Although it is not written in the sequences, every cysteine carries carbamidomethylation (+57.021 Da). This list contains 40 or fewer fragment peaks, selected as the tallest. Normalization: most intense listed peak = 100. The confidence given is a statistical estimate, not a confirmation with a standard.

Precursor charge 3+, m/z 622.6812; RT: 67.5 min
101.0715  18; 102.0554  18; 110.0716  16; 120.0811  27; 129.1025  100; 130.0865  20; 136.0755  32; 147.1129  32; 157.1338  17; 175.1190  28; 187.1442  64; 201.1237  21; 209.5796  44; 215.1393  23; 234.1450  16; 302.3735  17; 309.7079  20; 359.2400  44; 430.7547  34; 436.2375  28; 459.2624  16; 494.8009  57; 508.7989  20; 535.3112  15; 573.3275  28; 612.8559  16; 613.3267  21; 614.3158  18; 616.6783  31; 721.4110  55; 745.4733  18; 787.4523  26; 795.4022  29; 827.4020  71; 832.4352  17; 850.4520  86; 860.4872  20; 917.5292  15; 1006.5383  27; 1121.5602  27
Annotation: [(102.0554, "imm(E)"), (120.0811, "imm(F)"), (129.1025, "y1-H2O"), (130.0865, "y1-NH3"), (147.1129, "y1"), (201.1237, "internal VT"), (234.1450, "y2"), (430.7547, "b7²⁺"), (436.2375, "y4"), (459.2624, "b8²⁺"), (508.7989, "b9²⁺"), (535.3112, "y5"), (573.3275, "b10²⁺"), (616.6783, "precursor-H2O³⁺"), (721.4110, "y7"), (745.4733, "b6"), (832.4352, "y8-H2O"), (850.4520, "y8"), (860.4872, "b7"), (917.5292, "b8"), (1006.5383, "y10"), (1121.5602, "y11")]
Assignment: TRKFIVDGVEVSVTTSK
How sure: 99%
Molecular formula: C82H140N22O27
Calculated monoisotopic mass: 1865.0258 Da
Bonds covered: 9 of 16
Organism: Homo sapiens
Precursor neutral mass: 1865.022 Da
Order not shown by the fragments: T1-V6, V11-S12

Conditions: The sample derives from Homo sapiens. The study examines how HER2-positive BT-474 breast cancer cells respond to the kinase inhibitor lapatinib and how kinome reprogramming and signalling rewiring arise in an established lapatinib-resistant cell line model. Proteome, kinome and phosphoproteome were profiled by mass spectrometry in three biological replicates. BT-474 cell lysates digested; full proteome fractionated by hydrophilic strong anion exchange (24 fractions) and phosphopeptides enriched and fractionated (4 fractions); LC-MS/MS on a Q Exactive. Sample details: material: cultured breast cancer cells; fraction: 01. Peptides were produced with trypsin as the protease. Fragmentation = HCD.